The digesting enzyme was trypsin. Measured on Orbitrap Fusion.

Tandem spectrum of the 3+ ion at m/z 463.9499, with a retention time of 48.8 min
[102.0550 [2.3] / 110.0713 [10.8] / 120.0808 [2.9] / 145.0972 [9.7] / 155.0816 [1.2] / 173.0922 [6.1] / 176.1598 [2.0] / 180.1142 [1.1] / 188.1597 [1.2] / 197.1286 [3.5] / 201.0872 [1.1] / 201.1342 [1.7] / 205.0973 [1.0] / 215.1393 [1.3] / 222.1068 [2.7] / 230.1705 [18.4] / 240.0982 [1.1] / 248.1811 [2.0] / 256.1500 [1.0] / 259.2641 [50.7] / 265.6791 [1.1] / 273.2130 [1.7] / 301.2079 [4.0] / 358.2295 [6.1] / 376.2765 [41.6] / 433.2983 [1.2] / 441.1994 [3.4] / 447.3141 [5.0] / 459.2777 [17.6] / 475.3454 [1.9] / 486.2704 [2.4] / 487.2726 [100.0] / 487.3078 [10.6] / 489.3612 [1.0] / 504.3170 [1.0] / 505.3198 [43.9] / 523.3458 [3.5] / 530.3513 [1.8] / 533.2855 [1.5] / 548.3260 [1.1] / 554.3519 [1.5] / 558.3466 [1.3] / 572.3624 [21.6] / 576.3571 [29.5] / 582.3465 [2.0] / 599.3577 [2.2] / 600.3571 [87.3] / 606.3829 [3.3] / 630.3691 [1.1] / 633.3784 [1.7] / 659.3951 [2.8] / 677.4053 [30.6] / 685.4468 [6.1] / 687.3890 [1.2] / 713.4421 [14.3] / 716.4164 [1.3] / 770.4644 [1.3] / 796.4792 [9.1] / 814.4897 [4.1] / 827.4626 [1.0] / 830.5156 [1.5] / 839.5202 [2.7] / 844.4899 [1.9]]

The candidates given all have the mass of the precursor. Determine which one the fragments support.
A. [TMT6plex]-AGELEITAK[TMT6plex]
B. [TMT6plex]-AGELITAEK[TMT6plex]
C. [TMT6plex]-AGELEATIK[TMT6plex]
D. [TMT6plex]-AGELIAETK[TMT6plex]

The answer is B.

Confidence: near certain
Interpreted peaks: y1+ +K[TMT6plex] (376.2765), y2+ +E (505.3198), y3+ +A (576.3571), y4+ +T (677.4053), b1+ +[TMT6plex]-A (301.2079), b2+ +G (358.2295), b3+ +E (487.2726), b4+ +L (600.3571), b5+ +I (713.4421), b6+ +T (814.4897), y2-H2O+ (487.3078), y3-H2O+ (558.3466), y4-H2O+ (659.3951), b4-H2O+ (582.3465), b6-H2O+ (796.4792), a1+ (273.2130), a3+ (459.2777), a4+ (572.3624), a5+ (685.4468), int TA-CO (145.0972), int TA-H2O (155.0816), int TA (173.0922), int IT-H2O (197.1286), int AE (201.0872), int IT (215.1393), E immonium (102.0550), cleaved tag (230.1705)